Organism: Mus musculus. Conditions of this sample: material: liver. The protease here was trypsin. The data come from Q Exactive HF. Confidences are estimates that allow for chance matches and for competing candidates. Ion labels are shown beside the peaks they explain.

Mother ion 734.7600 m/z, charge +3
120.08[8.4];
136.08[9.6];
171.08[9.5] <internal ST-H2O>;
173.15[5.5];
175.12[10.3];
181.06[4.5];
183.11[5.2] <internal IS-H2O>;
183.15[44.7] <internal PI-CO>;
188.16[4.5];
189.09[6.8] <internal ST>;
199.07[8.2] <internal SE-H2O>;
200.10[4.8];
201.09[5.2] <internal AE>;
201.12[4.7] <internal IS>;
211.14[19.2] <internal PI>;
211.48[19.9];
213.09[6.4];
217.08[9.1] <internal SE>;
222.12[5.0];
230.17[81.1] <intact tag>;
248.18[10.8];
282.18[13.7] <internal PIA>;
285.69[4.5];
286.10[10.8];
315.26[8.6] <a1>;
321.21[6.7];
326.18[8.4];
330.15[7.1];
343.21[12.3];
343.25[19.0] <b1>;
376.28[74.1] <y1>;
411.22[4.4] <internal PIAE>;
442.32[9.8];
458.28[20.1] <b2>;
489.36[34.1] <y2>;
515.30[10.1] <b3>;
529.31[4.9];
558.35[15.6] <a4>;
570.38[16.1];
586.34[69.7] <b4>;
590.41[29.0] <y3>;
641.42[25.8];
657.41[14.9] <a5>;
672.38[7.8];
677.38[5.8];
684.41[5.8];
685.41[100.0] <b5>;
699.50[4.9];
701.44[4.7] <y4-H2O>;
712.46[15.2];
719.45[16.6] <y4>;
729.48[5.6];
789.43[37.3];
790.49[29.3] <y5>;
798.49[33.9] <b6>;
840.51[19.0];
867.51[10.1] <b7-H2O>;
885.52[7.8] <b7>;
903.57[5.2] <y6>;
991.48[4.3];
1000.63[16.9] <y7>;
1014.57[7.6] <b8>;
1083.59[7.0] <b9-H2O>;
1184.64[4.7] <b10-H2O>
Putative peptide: [TMT6plex]-IDGAVISESTPIAETIK[TMT6plex]
Confidence: 0.99
Modified residues: a TMT 6/10/11-plex tag on the N-terminus and a TMT 6/10/11-plex tag on K17
Calculated monoisotopic mass: 2201.2561 Da
Share of listed intensity explained: 71%
Backbone bonds with an ion: 15 of 16
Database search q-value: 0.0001
From protein: Lamina-associated polypeptide 2, isoforms beta/delta/epsilon/gamma (Tmpo, Q61029)
Position in protein: 269-285
Residues whose order the peaks leave open: S9-T10
Looks chimeric with: [TMT6plex]-LVQAAQMLQSDPYSVPAR (3+, m/z 735.06): y1 175.12, y3 343.21, b2 442.32, y5 529.31, b3 570.38, b4 641.42, b5 712.46, y7 789.43, b6 840.51, y9 991.48